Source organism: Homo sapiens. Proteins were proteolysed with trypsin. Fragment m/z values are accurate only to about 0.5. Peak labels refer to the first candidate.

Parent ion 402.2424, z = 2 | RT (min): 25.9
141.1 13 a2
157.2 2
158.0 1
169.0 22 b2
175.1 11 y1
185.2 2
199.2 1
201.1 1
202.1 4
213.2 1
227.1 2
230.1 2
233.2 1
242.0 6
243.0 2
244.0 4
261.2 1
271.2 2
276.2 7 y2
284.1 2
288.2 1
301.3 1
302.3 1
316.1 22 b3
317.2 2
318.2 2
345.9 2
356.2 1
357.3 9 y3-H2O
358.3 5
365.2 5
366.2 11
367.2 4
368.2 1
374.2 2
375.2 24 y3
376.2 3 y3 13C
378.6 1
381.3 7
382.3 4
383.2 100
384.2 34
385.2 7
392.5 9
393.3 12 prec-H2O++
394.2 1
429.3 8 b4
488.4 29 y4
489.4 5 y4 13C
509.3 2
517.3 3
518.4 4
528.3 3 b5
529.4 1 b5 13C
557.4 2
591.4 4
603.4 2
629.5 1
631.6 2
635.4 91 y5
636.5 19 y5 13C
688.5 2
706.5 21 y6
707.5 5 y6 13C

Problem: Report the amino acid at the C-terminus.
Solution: That is arginine (R).

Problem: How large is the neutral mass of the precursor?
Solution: In daltons, 802.470, from (m/z − 1.00728) × 2.

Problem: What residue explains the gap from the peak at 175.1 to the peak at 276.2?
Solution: The observed gap, 101.1, agrees with the residue mass of threonine (T), 101.0.

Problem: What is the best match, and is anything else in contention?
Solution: PAFLVTR (99%)

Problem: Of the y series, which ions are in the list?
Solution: y1, y2, y3, y4, y5 and y6.